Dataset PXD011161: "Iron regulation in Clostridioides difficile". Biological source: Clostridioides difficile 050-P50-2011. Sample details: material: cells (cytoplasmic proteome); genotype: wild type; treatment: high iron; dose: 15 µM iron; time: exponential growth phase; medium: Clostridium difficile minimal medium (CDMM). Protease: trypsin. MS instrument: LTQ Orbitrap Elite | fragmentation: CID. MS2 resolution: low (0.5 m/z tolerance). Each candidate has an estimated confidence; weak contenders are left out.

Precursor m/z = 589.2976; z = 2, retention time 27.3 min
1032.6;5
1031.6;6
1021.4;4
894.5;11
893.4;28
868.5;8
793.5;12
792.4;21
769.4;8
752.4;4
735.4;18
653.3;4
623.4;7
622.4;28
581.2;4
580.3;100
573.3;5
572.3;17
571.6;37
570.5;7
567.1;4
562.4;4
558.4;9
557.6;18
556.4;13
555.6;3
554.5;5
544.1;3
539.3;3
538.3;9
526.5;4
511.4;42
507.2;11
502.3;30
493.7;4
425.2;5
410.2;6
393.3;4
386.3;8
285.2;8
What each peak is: 393.3 (y3 +M[+15.9949]VK); 507.2 (y4 +N); 622.4 (y5 +D); 735.4 (y6 +I); 792.4 (y7 +G); 893.4 (y8 +T); 511.4 (y9(2+) +Q); 285.2 (b3 +GVQ); 386.3 (b4 +T); 556.4 (b6 +GI); 1031.6 (b10); 502.3 (y9-H2O(2+)); 425.2 (b5-H2O); 538.3 (b6-H2O); 653.3 (b7-H2O); 580.3 (precursor-H2O(2+)); 623.4 (y5 iso1); 793.5 (y7 iso1); 894.5 (y8 iso1)
Proposed peptides: {"GVQTGIDNM[+15.9949]VK": "99%"}
Mods: oxidation on M9; Molecular formula: C48H84N14O18S; Precursor error: -0.2 ppm; Intensity explained: 69%; Precursor neutral mass: 1176.581 Da; Residues whose order the peaks leave open: G1-V2, M9-V10